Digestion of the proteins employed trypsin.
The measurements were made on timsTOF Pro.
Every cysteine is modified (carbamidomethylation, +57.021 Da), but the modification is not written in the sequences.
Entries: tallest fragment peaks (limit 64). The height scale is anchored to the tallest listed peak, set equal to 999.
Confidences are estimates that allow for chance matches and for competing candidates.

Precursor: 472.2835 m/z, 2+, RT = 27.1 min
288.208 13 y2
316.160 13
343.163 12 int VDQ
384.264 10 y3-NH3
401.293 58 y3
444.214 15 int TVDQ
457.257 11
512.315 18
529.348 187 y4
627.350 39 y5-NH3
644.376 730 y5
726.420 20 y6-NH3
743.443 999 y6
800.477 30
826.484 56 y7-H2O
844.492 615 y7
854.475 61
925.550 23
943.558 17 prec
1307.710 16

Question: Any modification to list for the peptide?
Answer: No, nothing to report.

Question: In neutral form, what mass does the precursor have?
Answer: 942.552 Da = 2 × (m/z − 1.00728).

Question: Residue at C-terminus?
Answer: It is arginine (R).

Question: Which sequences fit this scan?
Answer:
1. VTVDQLLR, 99%

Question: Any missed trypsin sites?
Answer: No site was missed.

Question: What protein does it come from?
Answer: Mitochondrial Carrier (MC) Family (AM587_10010951, W2IVK9), residues 25 to 32.

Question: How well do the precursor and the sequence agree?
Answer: The expected m/z is 472.2822, making the error +2.8 ppm.

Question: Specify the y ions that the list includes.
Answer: y2, y3, y4, y5, y6 and y7.